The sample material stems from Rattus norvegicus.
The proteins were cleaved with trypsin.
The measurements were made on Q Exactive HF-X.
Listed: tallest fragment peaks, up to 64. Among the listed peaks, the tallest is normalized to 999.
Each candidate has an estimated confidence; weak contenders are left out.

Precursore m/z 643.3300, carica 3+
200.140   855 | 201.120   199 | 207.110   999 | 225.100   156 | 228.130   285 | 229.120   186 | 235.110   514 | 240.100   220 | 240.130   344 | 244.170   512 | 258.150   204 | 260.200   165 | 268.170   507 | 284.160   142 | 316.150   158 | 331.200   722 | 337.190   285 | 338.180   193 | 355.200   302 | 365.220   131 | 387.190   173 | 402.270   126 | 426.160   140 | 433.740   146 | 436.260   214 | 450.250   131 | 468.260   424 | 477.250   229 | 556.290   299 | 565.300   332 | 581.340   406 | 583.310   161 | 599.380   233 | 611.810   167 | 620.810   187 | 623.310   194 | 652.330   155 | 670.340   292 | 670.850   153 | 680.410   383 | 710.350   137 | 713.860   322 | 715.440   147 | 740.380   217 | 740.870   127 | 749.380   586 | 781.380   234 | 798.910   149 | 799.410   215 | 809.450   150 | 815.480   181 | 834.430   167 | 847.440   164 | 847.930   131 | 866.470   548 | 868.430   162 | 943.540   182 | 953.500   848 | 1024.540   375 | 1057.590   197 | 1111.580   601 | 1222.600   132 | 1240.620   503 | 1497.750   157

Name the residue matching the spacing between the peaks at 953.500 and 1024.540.
The step is 71.040; alanine (A) has residue mass 71.037 and matches it.

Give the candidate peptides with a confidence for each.
1. FSPVASVESASGEVLHSPK | 0.99

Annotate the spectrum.
a2	207.110
y9	953.500
y3	331.200
y11	1111.580
y15 2+	749.380
y8	866.470
b2	235.110
y2	244.170
y12	1240.620
y4	468.260
y5	581.340
y6	680.410
y10	1024.540
y17 3+	565.300
y14 2+	713.860
SPVA internal	355.200
y11 2+	556.290
y13 2+	670.340
y9 2+	477.250
y15-H2O 2+	740.380
b16 2+	799.410
LHS internal	338.180
y12 2+	620.810
VE internal	229.120
ASVE internal	387.190
y12-H2O 2+	611.810
y17 2+	847.440
PVASVE internal	583.310
SVE internal	316.150
y15	1497.750
HS internal	225.100
y7	809.450
y16 2+	798.910
y8 2+	433.740
SPV internal	284.160
y12-H2O	1222.600
y4-H2O	450.250
y15-NH3 2+	740.870